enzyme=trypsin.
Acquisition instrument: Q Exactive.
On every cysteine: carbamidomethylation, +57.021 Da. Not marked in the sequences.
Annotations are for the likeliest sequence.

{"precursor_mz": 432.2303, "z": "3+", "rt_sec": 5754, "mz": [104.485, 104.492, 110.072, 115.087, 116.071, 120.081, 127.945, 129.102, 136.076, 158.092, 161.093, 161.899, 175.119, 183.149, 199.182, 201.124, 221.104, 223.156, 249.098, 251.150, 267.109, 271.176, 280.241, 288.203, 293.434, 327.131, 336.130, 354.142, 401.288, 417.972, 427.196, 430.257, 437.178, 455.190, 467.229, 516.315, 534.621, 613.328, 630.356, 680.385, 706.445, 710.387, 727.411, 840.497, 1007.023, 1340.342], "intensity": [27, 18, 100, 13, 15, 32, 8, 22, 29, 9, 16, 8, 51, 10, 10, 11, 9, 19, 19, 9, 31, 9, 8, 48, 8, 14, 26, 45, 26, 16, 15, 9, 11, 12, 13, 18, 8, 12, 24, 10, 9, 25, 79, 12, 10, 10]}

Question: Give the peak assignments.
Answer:
- 110.072: Imm-H
- 727.411: y6
- 175.119: y1
- 288.203: y2
- 354.142: SEH internal
- 267.109: EH internal
- 336.130: SEH-H2O internal
- 401.288: y3
- 710.387: y6-NH3
- 630.356: y5
- 249.098: EH-H2O internal
- 223.156: HI-CO internal
- 516.315: y4
- 161.093: a2
- 427.196: a4
- 327.131: PND internal
- 467.229: SEHI internal
- 840.497: y7
- 613.328: y5-NH3
- 455.190: b4
- 437.178: b4-H2O
- 158.092: y1-NH3
- 271.176: y2-NH3
- 251.150: HI internal

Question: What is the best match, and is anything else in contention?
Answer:
1. TSEHIPNDILR | very strong

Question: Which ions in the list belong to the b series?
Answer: b4.

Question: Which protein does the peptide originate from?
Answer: Orn/Lys/Arg decarboxylase, major domain protein (L490_0597, A0ABR4RLS0), residues 108 to 118.